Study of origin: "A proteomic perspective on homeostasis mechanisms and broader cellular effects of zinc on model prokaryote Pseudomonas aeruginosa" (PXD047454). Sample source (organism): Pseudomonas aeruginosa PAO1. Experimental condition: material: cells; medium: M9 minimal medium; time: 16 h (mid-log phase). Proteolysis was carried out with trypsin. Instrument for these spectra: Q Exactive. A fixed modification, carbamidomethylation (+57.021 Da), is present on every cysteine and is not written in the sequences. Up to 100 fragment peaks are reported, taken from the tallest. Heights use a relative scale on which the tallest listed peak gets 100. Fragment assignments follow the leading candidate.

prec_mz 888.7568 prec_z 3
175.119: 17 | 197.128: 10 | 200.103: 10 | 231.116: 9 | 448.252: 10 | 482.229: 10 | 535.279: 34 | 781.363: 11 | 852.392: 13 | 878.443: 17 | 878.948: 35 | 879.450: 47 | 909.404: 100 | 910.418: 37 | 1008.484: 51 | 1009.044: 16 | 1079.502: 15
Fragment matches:
- 175.119: y1 +R
- 448.252: y4 +SSV
- 535.279: y5 +S
- 781.363: y7 +MD
- 852.392: y8 +A
- 909.404: y9 +G
- 1008.484: y10 +V
- 1079.502: y11 +A
- 482.229: b4-H2O
- 200.103: GAA internal
Interpretation: EIEQMIANIQEGTGAAVGAMDSSSVR (strong)
Molecular formula: C108H182N32O42S2; Monoisotopic mass: 2663.2531 Da; Error: -1.7 ppm; Share of listed intensity explained: 61%; Cleavages seen: 8 of 25; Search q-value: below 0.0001; Protein match: Probable chemotaxis transducer (PA1608, Q9I3B3); Location: 426-451; Observed mass: 2663.249 Da